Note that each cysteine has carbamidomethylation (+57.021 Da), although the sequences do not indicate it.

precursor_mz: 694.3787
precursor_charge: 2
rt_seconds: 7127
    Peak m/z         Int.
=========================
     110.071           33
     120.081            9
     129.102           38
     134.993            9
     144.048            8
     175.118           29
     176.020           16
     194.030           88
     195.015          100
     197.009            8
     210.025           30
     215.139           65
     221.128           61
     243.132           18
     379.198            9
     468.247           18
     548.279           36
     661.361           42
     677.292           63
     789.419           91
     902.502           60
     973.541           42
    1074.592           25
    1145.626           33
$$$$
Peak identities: 175.118 = y1, 548.279 = y5, 661.361 = y6, 789.419 = y7, 902.502 = y8, 973.541 = y9, 1074.592 = y10, 1145.626 = y11, 243.132 = b2, 468.247 = b5-H2O, 215.139 = a2
Putative peptide: EIATAIQLANTSR (secure)
Modifications: none
Formula: C58H102N18O21
Calculated mass: 1386.7467 Da
Bonds covered: 8 of 12
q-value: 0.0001
Protein match: Beta-monoglucosyldiacylglycerol synthase (PP_1526, Q88MP4)
Observed mass: 1386.743 Da
Order not fixed by the main ion series: E1-I2, A9-S12

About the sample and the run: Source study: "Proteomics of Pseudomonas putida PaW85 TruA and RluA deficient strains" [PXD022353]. The sample is from Pseudomonas putida KT2440. Experimental condition: strain: PaW85 (KT2440 isogenic); material: whole cells; genotype: truA deletion; medium: M9 glucose + casamino acids; time: mid-log phase. Proteins were cut into peptides with trypsin. Measurements were performed with LTQ Orbitrap XL as the instrument.